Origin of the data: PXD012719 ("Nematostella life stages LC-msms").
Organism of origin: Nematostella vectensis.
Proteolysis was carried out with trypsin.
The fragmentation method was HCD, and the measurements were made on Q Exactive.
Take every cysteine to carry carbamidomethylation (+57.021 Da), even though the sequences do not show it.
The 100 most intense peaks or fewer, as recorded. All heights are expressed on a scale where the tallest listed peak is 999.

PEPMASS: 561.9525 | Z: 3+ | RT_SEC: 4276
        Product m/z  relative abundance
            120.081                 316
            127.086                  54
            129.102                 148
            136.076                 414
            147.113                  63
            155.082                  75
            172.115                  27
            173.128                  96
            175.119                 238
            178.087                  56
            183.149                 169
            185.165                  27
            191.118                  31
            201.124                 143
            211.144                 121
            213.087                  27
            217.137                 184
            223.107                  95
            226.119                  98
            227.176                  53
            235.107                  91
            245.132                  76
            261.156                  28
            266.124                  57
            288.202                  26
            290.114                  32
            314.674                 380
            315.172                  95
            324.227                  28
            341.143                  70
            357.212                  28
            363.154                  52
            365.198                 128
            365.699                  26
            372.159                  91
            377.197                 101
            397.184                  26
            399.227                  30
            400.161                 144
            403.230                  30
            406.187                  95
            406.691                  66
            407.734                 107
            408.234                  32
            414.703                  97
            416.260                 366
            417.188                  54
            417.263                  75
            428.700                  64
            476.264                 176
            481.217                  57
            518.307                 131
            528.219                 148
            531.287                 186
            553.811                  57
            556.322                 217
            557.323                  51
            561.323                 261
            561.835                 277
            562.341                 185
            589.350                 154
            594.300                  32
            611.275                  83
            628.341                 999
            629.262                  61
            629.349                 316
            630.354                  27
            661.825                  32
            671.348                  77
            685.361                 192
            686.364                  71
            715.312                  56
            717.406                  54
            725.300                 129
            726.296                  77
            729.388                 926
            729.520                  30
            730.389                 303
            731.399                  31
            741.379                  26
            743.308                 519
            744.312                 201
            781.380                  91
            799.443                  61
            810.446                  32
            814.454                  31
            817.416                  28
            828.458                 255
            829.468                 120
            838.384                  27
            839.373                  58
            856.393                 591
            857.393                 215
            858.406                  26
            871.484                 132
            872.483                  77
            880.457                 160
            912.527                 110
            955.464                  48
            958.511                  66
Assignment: DFHQTNIVTPDQIR (99%)
Mods: none
Elemental formula: C73H114N22O24
Error: -1.2 ppm
Share of listed intensity explained: 60%
Order not fixed by the main ion series: D1-H3
Peak identities:
| m/z | ion |
|---|---|
| 175.119 | y1 |
| 288.202 | y2 |
| 416.260 | y3 |
| 531.287 | y4 |
| 628.341 | y5 |
| 314.674 | y5^2 |
| 729.388 | y6 |
| 365.198 | y6^2 |
| 828.458 | y7 |
| 400.161 | b3 |
| 528.219 | b4 |
| 629.262 | b5 |
| 743.308 | b6 |
| 372.159 | b6^2 |
| 856.393 | b7 |
| 428.700 | b7^2 |
| 955.464 | b8 |
| 810.446 | y7-H2O |
| 725.300 | b6-H2O |
| 363.154 | b6-H2O^2 |
| 838.384 | b7-H2O |
| 839.373 | b7-NH3 |
| 235.107 | a2 |
| 715.312 | a6 |
| 173.128 | internal VT-CO |
| 201.124 | internal VT |
| 213.087 | internal PD |
| 266.124 | internal HQ |
| 341.143 | internal PDQ |
| 481.217 | internal HQTN |
| 120.081 | Imm-F |
| 315.172 | y5^2 iso1 |
| 365.699 | y6^2 iso1 |
| 417.263 | y3 iso1 |
| 629.349 | y5 iso1 |
| 630.354 | y5 iso2 |
| 726.296 | b6-H2O iso1 |
| 730.389 | y6 iso1 |
| 731.399 | y6 iso2 |
| 744.312 | b6 iso1 |
| 829.468 | y7 iso1 |
| 857.393 | b7 iso1 |